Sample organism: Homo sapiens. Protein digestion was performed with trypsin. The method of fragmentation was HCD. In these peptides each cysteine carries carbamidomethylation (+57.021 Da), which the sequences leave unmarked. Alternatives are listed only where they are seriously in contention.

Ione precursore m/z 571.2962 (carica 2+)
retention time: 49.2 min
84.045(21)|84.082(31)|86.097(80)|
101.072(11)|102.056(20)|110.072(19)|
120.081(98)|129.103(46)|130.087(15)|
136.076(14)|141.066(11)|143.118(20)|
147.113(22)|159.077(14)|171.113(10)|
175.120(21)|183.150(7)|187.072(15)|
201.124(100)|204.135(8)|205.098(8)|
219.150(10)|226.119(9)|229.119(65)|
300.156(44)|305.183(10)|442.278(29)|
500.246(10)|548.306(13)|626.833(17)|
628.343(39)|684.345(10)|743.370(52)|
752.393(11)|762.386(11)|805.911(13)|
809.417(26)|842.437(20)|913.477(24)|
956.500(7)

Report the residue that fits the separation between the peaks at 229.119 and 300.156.
Gap 71.037: alanine (A), residue mass 71.037.

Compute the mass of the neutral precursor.
It is 1140.578 Da, since (m/z − 1.00728) × 2 gives that value.

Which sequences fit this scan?
1. DIAVDGEPLGR	very high

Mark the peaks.
201.124: a2
86.097: imm(L/I)
229.119: b2
743.370: y7
300.156: b3
628.343: y6
442.278: y4
913.477: y9
175.120: y1
84.045: imm(E-H2O)
842.437: y8
102.056: imm(E)
143.118: internal AV-CO
187.072: internal GE
159.077: internal GE-CO
171.113: internal AV

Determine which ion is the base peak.
The peak at m/z 201.124 is a2: the first 2 residues (DI), charge 1+, minus CO.

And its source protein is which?
Peptidyl-prolyl cis-trans isomerase A (PPIA, P62937), residues 9 to 19.